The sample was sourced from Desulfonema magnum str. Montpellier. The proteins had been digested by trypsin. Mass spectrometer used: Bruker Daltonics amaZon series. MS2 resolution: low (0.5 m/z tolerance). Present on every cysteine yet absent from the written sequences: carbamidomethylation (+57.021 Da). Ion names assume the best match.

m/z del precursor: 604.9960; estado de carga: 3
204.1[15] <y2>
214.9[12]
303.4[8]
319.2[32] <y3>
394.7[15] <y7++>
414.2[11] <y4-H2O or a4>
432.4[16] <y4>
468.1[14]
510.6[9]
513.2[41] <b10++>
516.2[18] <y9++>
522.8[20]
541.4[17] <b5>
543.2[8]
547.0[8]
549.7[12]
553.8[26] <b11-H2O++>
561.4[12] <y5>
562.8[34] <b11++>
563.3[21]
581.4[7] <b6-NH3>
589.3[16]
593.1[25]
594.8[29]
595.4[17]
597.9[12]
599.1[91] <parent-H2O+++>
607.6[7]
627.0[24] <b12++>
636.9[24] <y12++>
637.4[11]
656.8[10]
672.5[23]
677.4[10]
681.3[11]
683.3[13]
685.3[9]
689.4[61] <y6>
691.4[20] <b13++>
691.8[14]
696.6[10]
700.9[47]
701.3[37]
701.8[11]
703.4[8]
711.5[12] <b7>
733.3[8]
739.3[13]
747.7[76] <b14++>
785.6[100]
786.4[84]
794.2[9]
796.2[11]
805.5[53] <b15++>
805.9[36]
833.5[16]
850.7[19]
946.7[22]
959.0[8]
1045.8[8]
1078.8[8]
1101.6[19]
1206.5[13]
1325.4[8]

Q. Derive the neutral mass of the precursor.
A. Subtract 1.00728 from the m/z and multiply the result by 3: 1811.966 Da.

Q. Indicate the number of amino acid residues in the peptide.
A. It has 17 residues.

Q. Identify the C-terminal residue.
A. Lysine (K).

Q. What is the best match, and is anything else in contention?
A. KIEAVGLADQVQEIDGK (confidence 99%)